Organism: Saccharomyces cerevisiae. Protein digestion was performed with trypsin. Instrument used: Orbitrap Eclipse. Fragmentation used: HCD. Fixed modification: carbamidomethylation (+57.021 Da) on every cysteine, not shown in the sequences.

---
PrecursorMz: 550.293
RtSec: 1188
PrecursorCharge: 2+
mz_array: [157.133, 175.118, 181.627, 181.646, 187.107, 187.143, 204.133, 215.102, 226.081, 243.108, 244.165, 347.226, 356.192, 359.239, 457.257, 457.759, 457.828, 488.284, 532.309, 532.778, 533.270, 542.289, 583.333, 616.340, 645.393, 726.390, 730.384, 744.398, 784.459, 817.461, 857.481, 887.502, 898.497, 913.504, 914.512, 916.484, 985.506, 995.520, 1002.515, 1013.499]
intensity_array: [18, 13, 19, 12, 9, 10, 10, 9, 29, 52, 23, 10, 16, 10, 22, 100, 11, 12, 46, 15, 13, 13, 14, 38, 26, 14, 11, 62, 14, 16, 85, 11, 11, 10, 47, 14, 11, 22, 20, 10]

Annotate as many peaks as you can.
175.118 (y1 +R) | 359.239 (y3 +LA) | 488.284 (y4 +E) | 616.340 (y5 +Q) | 744.398 (y6 +Q) | 857.481 (y7 +L) | 243.108 (b2 +NQ) | 356.192 (b3 +L) | 726.390 (y6-H2O) | 226.081 (b2-NH3)

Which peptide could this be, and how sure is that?
#1 NQLQQELAR (prob. 0.99)

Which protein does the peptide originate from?
Protein transport protein BOS1 (BOS1, P25385), residues 13 to 21.

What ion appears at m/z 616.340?
The ion y5 accounts for m/z 616.340: the last 5 residues (QELAR), charge 1+.